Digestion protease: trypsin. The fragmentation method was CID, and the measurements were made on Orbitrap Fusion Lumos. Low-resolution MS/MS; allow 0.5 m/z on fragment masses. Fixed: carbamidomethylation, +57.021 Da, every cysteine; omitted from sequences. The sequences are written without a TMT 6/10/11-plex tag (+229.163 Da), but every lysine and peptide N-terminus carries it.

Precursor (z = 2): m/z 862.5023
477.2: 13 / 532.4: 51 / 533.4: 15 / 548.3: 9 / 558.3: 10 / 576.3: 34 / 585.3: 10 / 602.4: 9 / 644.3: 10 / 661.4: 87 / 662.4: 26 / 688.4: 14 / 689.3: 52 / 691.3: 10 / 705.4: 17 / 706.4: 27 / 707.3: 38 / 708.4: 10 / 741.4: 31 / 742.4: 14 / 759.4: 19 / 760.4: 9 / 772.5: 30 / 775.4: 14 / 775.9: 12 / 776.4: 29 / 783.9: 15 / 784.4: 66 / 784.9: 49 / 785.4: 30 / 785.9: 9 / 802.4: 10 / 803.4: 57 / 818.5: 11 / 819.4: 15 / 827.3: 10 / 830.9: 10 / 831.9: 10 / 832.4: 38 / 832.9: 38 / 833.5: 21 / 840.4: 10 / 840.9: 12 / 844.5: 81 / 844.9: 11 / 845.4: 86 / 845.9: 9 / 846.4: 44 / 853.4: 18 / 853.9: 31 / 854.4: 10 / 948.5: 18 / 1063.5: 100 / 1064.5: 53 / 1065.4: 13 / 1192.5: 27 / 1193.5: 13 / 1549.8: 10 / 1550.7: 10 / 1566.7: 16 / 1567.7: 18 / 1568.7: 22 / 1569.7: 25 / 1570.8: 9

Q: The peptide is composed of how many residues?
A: Number of residues: 8.

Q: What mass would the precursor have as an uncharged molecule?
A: The neutral mass is 1722.990 Da, from (m/z − 1.00728) × 2.

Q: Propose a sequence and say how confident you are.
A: TMKEDEKR
Assignment confidence: 0.98
Alternative assignments: nothing close

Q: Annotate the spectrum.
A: y2 = 532.4 | y2 M+1 = 533.4 | y3-NH3 = 644.3 | y3 = 661.4 | y3 M+1 = 662.4 | b7^2+ = 775.4 | y4 = 776.4 | b3-NH3 = 802.4 | b3 = 819.4 | p-H2O^2+ = 853.9 | b4 = 948.5 | b5 = 1063.5 | b5 M+1 = 1064.5 | b6 = 1192.5 | b6 M+1 = 1193.5 | b7 = 1549.8 | b7 M+1 = 1550.7

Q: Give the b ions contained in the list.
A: b3, b4, b5, b6 and b7.